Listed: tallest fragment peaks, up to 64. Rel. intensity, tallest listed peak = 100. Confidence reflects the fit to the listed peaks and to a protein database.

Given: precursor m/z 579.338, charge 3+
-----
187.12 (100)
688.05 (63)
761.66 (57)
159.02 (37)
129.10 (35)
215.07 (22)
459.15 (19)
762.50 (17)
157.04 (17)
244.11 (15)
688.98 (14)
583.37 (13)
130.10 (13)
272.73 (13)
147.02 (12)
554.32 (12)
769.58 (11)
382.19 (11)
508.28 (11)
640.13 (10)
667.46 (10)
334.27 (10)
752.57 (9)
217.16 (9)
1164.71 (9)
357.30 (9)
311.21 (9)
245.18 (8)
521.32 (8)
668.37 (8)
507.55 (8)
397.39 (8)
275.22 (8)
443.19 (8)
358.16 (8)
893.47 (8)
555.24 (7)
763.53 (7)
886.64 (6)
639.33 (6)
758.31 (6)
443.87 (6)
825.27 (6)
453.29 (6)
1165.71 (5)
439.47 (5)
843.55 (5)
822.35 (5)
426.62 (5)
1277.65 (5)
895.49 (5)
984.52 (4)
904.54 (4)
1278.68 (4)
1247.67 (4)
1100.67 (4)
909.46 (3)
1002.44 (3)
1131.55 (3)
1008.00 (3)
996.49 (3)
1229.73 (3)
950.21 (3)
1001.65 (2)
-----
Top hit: TIFPLGELTKDFVKK, probability 99%
Formula: C83H134N18O22
Theoretical neutral mass: 1734.9920 Da
Share of listed intensity explained: 54%
Bonds covered: 9 of 14
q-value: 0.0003
Organism: Mus musculus
Explained peaks: 129.10 -> y1-H2O; 147.02 -> y1; 187.12 -> a2; 215.07 -> b2; 275.22 -> y2; 334.27 -> a3; 357.30 -> y3-NH3; 459.15 -> b4; 508.28 -> y13^3+; 521.32 -> y4; 554.32 -> y9^2+ or b5-H2O; 639.33 -> y11^2+; 688.05 -> y12^2+; 752.57 -> y13-H2O^2+; 758.31 -> b7; 761.66 -> y13^2+; 1100.67 -> b10; 1164.71 -> y10; 1165.71 -> y10 isotope; 1277.65 -> y11; 1278.68 -> y11 isotope

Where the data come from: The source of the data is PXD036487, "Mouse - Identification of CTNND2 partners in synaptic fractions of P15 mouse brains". Sample organism: Mus musculus. Enzymatic digestion was performed using trypsin. The measurements used Orbitrap Fusion as the mass spectrometer and HCD for fragmentation. Low-resolution MS/MS; allow 0.5 m/z on fragment masses.